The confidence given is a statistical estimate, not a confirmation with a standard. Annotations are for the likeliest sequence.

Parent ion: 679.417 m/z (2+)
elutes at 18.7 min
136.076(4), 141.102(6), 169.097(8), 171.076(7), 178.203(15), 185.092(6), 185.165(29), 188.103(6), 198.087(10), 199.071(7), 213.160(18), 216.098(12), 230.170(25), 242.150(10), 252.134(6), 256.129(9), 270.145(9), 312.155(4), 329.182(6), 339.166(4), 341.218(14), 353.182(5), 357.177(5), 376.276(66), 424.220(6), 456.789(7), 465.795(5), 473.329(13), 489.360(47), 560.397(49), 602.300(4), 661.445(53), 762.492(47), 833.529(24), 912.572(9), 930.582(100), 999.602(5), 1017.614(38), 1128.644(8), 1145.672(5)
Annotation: internal PA-CO at 141.102, internal PA at 169.097, internal SP at 185.092, a2 at 185.165, internal QS-CO at 188.103, internal QS-H2O at 198.087, b2 at 213.160, internal QS at 216.098, cleaved tag at 230.170, internal LQ at 242.150, internal PAT-H2O at 252.134, internal SPA at 256.129, internal PAT at 270.145, internal LQS at 329.182, b3 at 341.218, internal SPAT at 357.177, y1 at 376.276, y7-H2O 2+ at 456.789, y7 2+ at 465.795, y2 at 489.360, y3 at 560.397, y4 at 661.445, y5 at 762.492, y6 at 833.529, y7-H2O at 912.572, y7 at 930.582, y8-H2O at 999.602, y8 at 1017.614, y9-NH3 at 1128.644, y9 at 1145.672
Call: VLQSPATTALK(tmt)
Confidence: confident, 99%
PTMs: a TMT 6/10/11-plex tag on K11; Formula: C58[13C]4H109N14[15N]O18; Matched intensity: 90%; Bond coverage: 9 of 10; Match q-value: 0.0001; Source protein: Polyribonucleotide nucleotidyltransferase 1, mitochondrial (Pnpt1, Q8K1R3); Taxon: Mus musculus; Observed mass: 1356.819 Da

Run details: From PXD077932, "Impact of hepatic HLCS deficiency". Biological source: Mus musculus. Sample conditions: run type: fraction series; material: liver; genotype: Hlcs floxed; time: 24 h fasted; tmt mix: eGFP-injected control and iCre-injected Hlcs liver knockout; fraction: 1. The proteins were cleaved with trypsin. Mass spectrometer Orbitrap Fusion Lumos, fragmentation HCD.